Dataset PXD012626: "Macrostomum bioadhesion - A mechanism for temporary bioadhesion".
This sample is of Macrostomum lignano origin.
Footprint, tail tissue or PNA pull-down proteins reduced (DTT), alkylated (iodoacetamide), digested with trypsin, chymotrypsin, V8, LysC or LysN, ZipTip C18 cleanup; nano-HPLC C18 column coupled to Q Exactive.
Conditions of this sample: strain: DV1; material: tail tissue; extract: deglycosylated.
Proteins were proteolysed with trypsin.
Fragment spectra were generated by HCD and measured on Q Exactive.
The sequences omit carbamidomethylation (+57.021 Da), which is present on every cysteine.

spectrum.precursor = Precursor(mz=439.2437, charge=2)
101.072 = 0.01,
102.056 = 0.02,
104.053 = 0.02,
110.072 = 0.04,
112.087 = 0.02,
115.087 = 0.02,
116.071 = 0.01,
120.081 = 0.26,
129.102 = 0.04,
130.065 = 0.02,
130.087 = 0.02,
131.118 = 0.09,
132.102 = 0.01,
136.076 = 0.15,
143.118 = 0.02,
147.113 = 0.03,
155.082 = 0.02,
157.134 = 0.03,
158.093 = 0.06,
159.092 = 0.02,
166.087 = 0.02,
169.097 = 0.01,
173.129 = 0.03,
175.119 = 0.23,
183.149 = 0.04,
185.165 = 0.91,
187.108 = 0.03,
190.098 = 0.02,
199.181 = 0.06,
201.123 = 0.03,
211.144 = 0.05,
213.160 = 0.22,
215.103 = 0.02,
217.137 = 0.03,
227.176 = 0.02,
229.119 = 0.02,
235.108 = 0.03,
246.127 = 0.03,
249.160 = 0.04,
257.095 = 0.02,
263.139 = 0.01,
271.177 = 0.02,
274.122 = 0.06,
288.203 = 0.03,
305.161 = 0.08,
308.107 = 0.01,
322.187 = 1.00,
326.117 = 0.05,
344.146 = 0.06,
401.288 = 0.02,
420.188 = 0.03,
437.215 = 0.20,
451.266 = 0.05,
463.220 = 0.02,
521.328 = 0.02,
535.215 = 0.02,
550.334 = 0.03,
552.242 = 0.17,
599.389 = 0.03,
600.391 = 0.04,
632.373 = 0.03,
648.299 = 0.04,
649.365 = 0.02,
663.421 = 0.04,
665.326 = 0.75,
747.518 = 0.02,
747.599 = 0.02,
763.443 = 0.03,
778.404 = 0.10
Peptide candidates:
#1 VILDDFR 0.99
Error: +2.7 ppm; Intensity explained: 74%; Bonds covered: 6 of 6; Stretches of unproven order: none
Fragment ions: 112.087: Imm-R-NH3, 120.081: Imm-F, 158.093: y1-NH3, 175.119: y1, 185.165: a2, 199.181: IL-CO internal, 201.123: LD-CO internal, 213.160: b2, 227.176: IL internal, 229.119: LD internal, 305.161: y2-NH3, 322.187: y2, 344.146: LDD internal, 420.188: y3-NH3, 437.215: y3, 535.215: y4-NH3, 552.242: y4, 648.299: y5-NH3, 665.326: y5, 778.404: y6